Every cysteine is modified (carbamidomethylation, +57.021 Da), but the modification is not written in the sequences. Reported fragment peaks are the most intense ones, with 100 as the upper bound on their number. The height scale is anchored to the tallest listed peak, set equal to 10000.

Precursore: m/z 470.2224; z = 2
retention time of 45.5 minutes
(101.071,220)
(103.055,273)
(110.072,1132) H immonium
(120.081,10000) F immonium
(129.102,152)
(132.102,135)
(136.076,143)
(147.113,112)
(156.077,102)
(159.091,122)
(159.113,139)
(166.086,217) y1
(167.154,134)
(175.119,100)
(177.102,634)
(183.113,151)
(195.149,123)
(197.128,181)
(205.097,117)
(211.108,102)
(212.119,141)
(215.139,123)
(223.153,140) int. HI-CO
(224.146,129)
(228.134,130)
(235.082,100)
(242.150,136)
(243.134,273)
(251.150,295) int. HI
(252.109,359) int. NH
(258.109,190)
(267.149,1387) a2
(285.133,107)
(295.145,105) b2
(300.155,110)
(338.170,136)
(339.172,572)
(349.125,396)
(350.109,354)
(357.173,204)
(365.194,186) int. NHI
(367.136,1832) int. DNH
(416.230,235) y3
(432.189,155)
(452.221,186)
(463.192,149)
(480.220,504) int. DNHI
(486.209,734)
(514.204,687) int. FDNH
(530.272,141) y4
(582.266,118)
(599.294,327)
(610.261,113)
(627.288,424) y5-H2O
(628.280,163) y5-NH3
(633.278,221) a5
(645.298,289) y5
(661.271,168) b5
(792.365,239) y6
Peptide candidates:
1. FFDNHIF 90%
Mass error: +1.7 ppm
Backbone bonds with an ion: 6 of 6
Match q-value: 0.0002
From protein: Transcriptional modulator WTM1 (WTM1, Q12363)
Position in protein: 231-237
Organism: Saccharomyces cerevisiae
Measured neutral mass: 938.430 Da
Peptide ends: one end was not made by the enzyme
Residues the ladder does not order: none

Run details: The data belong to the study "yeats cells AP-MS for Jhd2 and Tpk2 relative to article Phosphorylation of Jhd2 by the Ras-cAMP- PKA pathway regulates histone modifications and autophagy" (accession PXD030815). Sample organism: Saccharomyces cerevisiae. The sample: material: affinity-purified protein complexes from cell lysate; medium: YPD rich medium; time: grown to OD600 1.0; extract: anti-FLAG or IgG bead affinity purification, on-bead trypsin digest. The peptides come from proteins digested with trypsin. MS2 spectra: HCD, acquired on Q Exactive HF.